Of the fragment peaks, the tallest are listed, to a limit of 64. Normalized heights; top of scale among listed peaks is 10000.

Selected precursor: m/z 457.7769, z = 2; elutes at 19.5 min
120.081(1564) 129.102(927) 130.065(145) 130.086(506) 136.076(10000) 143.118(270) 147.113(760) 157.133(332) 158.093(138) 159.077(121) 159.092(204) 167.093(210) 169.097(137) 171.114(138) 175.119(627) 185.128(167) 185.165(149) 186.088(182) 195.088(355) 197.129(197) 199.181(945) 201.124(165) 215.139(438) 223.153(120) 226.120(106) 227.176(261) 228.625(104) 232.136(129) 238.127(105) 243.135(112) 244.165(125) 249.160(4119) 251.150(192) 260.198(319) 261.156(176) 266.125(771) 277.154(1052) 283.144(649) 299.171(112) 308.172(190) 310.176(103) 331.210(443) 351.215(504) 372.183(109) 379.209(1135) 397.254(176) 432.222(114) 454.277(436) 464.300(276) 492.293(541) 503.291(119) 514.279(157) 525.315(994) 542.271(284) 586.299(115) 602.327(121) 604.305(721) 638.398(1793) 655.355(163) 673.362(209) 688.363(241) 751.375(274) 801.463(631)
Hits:
#1 IYLAGHIK (50%)
#2 LYLAGHIK (50%)
Neutral mass: 913.539 Da
Explained peaks (best match):
- 147.113: y(1)+ +K
- 260.198: y(2)+ +I
- 397.254: y(3)+ +H
- 454.277: y(4)+ +G
- 525.315: y(5)+ +A
- 638.398: y(6)+ +L
- 801.463: y(7)+ +Y
- 277.154: b(2)+ +IY
- 655.355: b(6)+
- 129.102: y(1)-H2O+
- 130.086: y(1)-NH3+
- 249.160: a(2)+
- 157.133: int(LA-CO)
- 167.093: int(GH-CO)
- 185.128: int(LA)
- 195.088: int(GH)
- 223.153: int(HI-CO)
- 251.150: int(HI)
- 266.125: int(AGH)
- 308.172: int(GHI)
- 379.209: int(LAGH)
- 136.076: immonium Y

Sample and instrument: Proteins were digested with trypsin. The measurements used Q Exactive HF as the mass spectrometer and HCD for fragmentation.